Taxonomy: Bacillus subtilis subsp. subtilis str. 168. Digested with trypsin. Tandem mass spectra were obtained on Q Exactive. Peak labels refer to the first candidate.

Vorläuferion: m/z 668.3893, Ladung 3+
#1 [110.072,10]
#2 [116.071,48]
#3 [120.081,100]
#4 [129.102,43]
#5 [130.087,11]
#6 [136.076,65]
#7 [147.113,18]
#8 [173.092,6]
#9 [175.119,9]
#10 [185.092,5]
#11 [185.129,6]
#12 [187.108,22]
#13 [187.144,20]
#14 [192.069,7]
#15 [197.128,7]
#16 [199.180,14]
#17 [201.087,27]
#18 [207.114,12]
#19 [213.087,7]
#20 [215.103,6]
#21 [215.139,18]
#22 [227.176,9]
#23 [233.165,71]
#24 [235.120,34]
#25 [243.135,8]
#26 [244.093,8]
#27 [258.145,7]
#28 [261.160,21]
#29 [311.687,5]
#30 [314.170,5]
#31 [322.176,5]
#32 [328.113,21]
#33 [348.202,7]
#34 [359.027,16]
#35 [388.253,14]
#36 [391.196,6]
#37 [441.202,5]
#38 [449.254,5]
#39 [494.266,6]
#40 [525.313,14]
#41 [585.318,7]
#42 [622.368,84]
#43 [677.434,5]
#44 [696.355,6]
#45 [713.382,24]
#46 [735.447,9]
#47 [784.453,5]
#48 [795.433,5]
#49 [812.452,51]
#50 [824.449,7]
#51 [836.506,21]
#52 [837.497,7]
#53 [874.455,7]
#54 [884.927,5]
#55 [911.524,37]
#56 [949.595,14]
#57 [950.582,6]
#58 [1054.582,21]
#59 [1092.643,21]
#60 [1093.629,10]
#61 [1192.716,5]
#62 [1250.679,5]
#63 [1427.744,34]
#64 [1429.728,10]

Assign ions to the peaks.
110.072 -> immonium H, 129.102 -> y1-H2O, 130.087 -> y1-NH3, 147.113 -> y1, 258.145 -> y2-NH3, 311.687 -> y5^2, 348.202 -> LPH internal, 388.253 -> y3, 449.254 -> TLPH internal, 525.313 -> y4, 585.318 -> b5, 622.368 -> y5, 696.355 -> b6-NH3, 713.382 -> b6, 735.447 -> y6, 784.453 -> a7, 795.433 -> b7-NH3, 812.452 -> b7, 836.506 -> y7, 911.524 -> b8, 949.595 -> y8, 1054.582 -> b9, 1092.643 -> y9

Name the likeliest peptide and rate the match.
KLDLDQVVE(me)LTLPHLQK
Certainty: very likely

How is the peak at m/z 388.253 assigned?
It is y3 at m/z 388.253: the last 3 residues (LQK), charge 1+.

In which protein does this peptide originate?
Glutamate--tRNA ligase (gltX, P22250), residues 331 to 347.

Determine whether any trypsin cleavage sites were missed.
Cleavage did not occur after K1; the total is 1.

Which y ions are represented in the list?
y1, y3, y4, y5, y6, y7, y8 and y9.